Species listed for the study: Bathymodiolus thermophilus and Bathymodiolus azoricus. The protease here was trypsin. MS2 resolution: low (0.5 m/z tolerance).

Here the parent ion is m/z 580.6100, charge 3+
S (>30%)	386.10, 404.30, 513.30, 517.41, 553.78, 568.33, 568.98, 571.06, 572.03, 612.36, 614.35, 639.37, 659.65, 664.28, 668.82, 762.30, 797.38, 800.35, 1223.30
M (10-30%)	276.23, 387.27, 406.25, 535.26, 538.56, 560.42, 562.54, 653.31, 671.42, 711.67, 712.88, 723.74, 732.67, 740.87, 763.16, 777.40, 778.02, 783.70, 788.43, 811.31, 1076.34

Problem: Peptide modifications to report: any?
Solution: Modified: yes (oxidation on M10).

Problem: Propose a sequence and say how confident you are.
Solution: QGDIVSAEEM(ox)FLQEK
Confidence: almost certain

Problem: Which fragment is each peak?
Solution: y2+ 276.23, y3+ 404.30, y6++ 406.25, b5+ 513.30, y4+ 517.41, y8++ 535.26, y9++ 571.06, b11++ 612.36, y10++ 614.35, b7-H2O+ 653.31, y5+ 664.28, b12++ 668.82, b7+ 671.42, y12-H2O++ 711.67, b13++ 732.67, y13++ 778.02, b14-H2O++ 788.43, b14++ 797.38, b8+ 800.35, y6+ 811.31, b10+ 1076.34